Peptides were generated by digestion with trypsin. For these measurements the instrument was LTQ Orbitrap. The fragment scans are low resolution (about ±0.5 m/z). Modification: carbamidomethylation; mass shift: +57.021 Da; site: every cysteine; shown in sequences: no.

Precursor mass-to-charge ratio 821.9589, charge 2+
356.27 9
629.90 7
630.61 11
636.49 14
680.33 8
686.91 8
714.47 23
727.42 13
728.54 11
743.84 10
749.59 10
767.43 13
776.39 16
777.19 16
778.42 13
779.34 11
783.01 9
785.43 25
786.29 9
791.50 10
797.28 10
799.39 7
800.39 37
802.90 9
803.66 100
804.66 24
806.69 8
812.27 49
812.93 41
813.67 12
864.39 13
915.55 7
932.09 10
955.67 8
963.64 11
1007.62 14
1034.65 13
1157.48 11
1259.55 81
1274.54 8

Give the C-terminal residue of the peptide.
Lysine (K).

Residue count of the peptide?
A total of 17 residues.

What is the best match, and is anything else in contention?
GVNLPGAAVDLPAVSEK(+6.02) - very strong, 99%

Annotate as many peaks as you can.
m/z 1259.55: y13
m/z 812.93: p-H2O^2
m/z 1007.62: b11
m/z 636.49: y6
m/z 1034.65: y10
m/z 864.39: y8
m/z 630.61: y13^2
m/z 963.64: y9
m/z 749.59: y7
m/z 356.27: a4
m/z 686.91: y14^2
m/z 680.33: b8
m/z 1274.54: b14

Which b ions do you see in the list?
b8, b11 and b14.

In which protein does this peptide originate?
Pyruvate kinase PKM (Pkm, P52480), residues 208 to 224.